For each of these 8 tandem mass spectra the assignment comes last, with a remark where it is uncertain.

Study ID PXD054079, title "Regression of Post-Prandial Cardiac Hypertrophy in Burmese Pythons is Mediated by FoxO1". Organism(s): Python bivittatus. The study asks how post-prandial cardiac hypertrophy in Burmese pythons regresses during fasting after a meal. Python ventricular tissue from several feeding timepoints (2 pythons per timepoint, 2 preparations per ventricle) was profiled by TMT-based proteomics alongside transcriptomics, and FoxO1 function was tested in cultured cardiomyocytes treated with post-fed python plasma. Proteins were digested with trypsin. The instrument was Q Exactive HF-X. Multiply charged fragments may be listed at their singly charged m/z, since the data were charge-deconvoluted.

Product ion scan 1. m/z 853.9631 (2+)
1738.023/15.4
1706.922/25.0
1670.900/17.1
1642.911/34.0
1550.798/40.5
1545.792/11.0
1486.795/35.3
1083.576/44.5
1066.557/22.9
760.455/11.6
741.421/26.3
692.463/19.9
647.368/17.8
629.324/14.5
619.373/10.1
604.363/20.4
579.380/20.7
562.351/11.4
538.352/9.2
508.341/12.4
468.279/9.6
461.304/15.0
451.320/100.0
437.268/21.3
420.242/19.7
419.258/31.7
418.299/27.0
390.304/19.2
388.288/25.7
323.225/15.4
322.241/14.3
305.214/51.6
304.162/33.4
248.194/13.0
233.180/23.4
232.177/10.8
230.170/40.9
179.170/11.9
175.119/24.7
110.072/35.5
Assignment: no reliable match

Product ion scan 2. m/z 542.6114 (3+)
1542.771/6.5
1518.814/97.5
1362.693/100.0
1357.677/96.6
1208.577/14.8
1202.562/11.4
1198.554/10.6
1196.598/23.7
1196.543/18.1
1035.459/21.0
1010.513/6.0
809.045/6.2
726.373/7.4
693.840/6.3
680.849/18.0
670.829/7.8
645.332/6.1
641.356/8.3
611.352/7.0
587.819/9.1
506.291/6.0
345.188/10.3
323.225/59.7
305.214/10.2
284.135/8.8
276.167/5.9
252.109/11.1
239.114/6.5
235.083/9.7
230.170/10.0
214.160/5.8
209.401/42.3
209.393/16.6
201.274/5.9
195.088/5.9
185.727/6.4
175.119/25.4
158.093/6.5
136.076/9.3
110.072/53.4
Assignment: no peptide assigned

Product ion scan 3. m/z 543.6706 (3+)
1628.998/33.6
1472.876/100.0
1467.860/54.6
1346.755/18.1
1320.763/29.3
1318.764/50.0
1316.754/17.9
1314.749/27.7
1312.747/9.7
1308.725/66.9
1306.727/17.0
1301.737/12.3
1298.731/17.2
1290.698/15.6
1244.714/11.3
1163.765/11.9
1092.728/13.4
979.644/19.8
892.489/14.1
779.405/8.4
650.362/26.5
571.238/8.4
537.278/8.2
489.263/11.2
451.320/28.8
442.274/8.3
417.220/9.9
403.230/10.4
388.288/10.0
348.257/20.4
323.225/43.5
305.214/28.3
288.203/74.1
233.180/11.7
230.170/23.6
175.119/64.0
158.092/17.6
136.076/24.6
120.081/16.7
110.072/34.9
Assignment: [+304.2071]-EK[+304.2071]LIAYQR - 0.75
Peak identities: 136.076: Imm-Y; 158.092: y1-NH3; 175.119: y1; 305.214: cleaved tag; 537.278: y4; 650.362: y5; 979.644: b3; 1092.728: b4; 1163.765: b5; 1628.998: parent

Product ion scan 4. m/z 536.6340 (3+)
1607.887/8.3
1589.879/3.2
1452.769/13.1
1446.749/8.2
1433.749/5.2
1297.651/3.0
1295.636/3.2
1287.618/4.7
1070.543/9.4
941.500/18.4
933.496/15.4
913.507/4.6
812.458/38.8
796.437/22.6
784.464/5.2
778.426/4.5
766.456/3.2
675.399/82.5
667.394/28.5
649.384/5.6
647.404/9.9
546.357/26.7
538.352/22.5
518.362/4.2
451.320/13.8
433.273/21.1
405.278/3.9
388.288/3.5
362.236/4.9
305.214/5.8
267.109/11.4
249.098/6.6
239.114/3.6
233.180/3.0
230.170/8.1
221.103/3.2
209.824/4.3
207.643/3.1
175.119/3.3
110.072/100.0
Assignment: [+304.2071]-QGPPAGEESK[+304.2071] - 0.90
Chemical formula: C57[13C]14H116N14[15N]4O23
Precursor mass error: -0.6 ppm
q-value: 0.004
Organism: Python bivittatus
Residues the ladder does not order: G2-G6
Peak identities: 305.214: cleaved tag; 405.278: a1; 433.273: b1; 451.320: y1; 538.352: y2; 649.384: y3-H2O; 667.394: y3; 778.426: y4-H2O; 784.464: a6; 796.437: y4; 812.458: b6; 913.507: a7; 941.500: b7; 1070.543: b8; 1607.887: parent

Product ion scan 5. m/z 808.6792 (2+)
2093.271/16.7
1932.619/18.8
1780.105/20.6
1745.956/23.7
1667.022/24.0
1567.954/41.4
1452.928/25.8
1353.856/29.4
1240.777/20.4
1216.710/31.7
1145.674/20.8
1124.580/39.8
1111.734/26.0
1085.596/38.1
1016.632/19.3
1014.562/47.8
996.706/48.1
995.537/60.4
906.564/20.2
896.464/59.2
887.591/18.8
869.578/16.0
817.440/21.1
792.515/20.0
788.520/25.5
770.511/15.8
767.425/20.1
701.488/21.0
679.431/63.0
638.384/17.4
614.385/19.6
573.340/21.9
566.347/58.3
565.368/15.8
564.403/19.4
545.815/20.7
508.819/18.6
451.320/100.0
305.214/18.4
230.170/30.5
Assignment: unidentified

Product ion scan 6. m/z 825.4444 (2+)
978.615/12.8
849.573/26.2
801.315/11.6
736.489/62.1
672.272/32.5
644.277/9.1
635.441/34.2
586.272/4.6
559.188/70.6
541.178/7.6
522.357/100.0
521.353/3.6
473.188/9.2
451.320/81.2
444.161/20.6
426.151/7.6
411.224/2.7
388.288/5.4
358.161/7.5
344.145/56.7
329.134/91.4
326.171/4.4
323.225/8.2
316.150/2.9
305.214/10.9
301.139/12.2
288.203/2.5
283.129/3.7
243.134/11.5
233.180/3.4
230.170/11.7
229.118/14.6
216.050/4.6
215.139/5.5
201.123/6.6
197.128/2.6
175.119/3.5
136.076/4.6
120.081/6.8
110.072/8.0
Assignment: no reliable match

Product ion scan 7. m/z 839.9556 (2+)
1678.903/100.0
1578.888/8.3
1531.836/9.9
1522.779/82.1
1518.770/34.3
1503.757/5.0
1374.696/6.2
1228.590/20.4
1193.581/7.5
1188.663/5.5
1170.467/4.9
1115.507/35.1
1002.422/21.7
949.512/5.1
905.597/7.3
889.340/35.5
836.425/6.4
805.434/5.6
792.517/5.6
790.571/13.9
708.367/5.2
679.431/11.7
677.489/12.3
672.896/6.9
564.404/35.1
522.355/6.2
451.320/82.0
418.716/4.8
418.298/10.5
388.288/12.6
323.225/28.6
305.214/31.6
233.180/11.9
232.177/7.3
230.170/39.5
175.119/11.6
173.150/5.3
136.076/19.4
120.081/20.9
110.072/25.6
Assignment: no peptide assigned

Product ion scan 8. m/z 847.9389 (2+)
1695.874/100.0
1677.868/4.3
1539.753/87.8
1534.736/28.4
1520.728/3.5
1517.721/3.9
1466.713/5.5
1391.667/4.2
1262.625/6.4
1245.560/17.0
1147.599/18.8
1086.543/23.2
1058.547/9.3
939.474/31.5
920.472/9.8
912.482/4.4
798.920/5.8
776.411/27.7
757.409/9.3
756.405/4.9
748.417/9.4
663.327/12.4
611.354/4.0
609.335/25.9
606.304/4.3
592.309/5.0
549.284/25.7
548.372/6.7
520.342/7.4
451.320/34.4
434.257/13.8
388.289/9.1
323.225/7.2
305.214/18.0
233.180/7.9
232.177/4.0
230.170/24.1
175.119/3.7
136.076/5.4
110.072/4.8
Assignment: not identified